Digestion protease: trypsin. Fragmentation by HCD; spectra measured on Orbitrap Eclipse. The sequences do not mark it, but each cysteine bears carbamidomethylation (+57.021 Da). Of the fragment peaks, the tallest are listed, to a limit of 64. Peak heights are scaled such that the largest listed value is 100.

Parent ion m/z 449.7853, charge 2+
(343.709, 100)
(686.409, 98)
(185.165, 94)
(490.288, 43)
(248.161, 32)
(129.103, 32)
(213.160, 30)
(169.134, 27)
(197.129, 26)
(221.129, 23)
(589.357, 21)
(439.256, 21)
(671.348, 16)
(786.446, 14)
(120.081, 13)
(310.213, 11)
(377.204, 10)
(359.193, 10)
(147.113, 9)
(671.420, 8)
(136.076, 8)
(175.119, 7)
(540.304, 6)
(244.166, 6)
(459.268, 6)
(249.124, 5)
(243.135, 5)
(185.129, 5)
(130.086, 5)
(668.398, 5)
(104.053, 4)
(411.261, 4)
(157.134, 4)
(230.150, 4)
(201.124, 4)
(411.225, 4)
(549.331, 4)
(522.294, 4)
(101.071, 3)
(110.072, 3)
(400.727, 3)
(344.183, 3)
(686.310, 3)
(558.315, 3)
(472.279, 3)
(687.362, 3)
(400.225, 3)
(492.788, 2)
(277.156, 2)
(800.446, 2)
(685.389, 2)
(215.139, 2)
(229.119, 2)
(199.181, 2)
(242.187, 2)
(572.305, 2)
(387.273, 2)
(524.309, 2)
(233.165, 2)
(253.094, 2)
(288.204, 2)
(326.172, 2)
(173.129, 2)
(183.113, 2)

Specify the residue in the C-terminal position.
Lysine, written K.

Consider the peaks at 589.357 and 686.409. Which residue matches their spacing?
Observed difference: 97.052. Matching residue: proline (P). Residue mass: 97.053.

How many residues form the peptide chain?
8 amino acid residues.

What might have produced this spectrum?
{"VLPVIETK": 0.99}

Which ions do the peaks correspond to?
y(6)(2+) 343.71
y(6) 686.41
a(2) 185.17
y(4) 490.29
y(2) 248.16
y(1)-18 129.10
b(2) 213.16
int(PV-28) 169.13
int(PV) 197.13
y(5) 589.36
int(PVIE) 439.26
b(3) 310.21
y(3) 377.20
y(3)-18 359.19
y(1) 147.11
int(PVIET) 540.30
int(IE) 243.14
y(1)-17 130.09
y(6)-18 668.40
y(2)-18 230.15
int(IET) 344.18
y(4)-18 472.28
int(IE-28) 215.14
int(IET-18) 326.17

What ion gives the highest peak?
The identity of the m/z 343.709 peak is y(6)(2+): the last 6 residues (PVIETK), charge 2+.

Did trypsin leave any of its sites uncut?
Missed cleavages: none.

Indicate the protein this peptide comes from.
Protein SON isoform X2 (Son, A0A9J7JPR0), residues 1591 to 1598; number of other genes with the same peptide: 2.